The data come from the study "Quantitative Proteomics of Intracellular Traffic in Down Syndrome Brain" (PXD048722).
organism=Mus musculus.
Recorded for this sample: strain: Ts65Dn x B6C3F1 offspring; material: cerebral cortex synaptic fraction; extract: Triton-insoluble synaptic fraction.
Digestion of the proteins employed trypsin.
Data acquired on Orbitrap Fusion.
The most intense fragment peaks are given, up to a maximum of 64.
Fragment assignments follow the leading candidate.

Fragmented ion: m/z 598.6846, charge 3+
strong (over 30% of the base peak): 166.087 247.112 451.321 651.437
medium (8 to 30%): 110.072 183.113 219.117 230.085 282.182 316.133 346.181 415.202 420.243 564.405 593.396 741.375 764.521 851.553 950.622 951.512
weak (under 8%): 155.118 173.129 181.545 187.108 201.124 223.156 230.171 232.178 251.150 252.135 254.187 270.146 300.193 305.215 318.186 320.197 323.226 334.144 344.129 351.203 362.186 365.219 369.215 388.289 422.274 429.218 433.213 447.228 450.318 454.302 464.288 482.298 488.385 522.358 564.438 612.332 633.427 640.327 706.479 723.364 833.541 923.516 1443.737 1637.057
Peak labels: 451.32 -> y1 +K[+304.2071]; 522.36 -> y2 +A; 593.40 -> y3 +A; 706.48 -> y4 +I; 422.27 -> y5++ +H; 420.24 -> b1 +[+304.2071]-N[+0.9840]; 640.33 -> b3 +GY; 741.38 -> b4 +T; 951.51 -> b6 +PL; 723.36 -> b4-H2O; 612.33 -> a3; 923.52 -> a6; 110.07 -> imm(H); 305.22 -> whole tag
Interpretation: [+304.2071]-N[+0.9840]GYTPLHIAAK[+304.2071], very high
Modifications: a TMTpro tag on the N-terminus, deamidation on N1 and a TMTpro tag on K11
Mass error: -0.7 ppm
Measured neutral mass: 1793.032 Da
Stretches of unproven order: G2-Y3, P5-L6